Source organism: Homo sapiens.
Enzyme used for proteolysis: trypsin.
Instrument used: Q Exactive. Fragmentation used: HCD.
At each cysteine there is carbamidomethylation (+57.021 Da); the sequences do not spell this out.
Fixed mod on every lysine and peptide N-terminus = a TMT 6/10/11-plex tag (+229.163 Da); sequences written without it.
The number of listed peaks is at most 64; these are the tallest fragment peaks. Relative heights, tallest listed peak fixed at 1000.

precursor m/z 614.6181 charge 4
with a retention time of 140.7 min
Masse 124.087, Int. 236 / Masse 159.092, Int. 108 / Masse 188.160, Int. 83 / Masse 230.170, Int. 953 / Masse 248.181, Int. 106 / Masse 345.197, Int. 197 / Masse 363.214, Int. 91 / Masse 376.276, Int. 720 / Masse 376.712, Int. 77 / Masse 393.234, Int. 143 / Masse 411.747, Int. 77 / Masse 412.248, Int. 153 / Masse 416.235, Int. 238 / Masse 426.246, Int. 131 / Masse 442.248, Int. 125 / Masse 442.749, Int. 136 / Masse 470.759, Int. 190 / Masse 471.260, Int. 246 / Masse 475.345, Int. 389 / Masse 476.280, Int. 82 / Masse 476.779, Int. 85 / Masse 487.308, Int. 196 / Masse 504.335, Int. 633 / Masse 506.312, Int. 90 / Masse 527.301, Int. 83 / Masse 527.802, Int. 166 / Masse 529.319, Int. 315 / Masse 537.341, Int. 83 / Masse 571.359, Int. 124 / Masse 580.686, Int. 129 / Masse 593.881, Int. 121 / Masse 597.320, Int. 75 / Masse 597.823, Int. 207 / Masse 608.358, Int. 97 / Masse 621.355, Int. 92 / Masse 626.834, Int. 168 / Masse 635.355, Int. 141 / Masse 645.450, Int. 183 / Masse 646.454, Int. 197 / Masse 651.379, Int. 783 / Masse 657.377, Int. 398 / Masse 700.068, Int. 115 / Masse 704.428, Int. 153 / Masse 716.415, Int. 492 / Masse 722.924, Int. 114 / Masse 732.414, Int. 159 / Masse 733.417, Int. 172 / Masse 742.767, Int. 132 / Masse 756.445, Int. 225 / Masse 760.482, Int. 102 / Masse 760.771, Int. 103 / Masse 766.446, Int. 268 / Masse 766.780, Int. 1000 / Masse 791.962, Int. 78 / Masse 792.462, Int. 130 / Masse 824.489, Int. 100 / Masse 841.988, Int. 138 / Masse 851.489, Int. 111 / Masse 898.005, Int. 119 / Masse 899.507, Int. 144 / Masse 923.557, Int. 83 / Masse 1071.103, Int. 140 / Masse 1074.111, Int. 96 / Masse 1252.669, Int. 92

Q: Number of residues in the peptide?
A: Length: 15 residues.

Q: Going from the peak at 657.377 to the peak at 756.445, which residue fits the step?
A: The interval measures 99.068 and matches valine (V), residue mass 99.068.

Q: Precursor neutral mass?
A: From (m/z − 1.00728) × 4 we get 2454.443 Da.

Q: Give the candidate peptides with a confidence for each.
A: DAIQVVREELKPDQK - confident

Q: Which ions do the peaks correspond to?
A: 230.170 is cleaved tag | 651.379 is b13³⁺ | 376.276 is y1 | 504.335 is y2 | 716.415 is y4 | 657.377 is b4 | 529.319 is b3 | 416.235 is b2 | 756.445 is b5 | 345.197 is b1 | 487.308 is y2-NH3 | 704.428 is y14³⁺ | 635.355 is b9²⁺ | 841.988 is y10-NH3²⁺ | 792.462 is y9-NH3²⁺ | 580.686 is b11³⁺ | 593.881 is y6²⁺ | 722.924 is y8²⁺ | 1252.669 is b9-NH3 | 506.312 is b7²⁺ | 537.341 is y5²⁺

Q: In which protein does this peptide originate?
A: Signal recognition particle subunit SRP68 (SRP68, Q9UHB9), residues 346 to 360.

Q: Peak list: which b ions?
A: b1, b2, b3, b4, b5, b7, b9, b11 and b13.

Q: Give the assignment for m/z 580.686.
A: The ion observed at m/z 580.686 is b11³⁺. It represents the first 11 residues (DAIQVVREELK), charge 3+.

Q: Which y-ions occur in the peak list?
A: y1, y2, y4, y5, y6, y8 and y14.